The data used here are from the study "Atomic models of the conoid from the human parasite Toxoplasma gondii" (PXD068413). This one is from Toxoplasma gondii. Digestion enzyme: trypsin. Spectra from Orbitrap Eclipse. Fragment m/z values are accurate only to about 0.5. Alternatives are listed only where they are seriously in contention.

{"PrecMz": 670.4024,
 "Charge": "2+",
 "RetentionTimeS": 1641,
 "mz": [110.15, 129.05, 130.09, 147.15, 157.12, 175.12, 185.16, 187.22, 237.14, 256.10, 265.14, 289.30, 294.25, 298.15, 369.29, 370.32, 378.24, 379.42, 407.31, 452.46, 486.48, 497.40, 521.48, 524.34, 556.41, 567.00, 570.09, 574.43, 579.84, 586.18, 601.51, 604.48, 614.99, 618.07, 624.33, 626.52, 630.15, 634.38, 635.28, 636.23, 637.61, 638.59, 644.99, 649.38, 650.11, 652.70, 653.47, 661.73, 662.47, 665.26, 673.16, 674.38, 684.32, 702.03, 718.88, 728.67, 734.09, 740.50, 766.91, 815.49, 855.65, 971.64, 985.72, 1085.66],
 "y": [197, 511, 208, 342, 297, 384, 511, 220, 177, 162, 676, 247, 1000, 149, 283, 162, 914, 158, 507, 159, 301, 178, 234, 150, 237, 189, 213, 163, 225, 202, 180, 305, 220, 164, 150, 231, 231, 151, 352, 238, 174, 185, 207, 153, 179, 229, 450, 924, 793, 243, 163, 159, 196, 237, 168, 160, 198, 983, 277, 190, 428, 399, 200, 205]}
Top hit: APLSPVHIRPPR [98%]
Mods: none
Calculated mass: 1338.7884 Da
Backbone bonds with an ion: 5 of 11
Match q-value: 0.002
Taxon: Toxoplasma gondii
Precursor neutral mass: 1338.790 Da
Annotation: Imm-H 110.15; y(1)-H2O 157.12; y(1) 175.12; y(3) or b(4) 369.29; y(8)++ or b(9)++ 486.48; y(11)++ 635.28; y(5) 638.59; precursor-H2O++ 661.73; b(8) 815.49; y(8) 971.64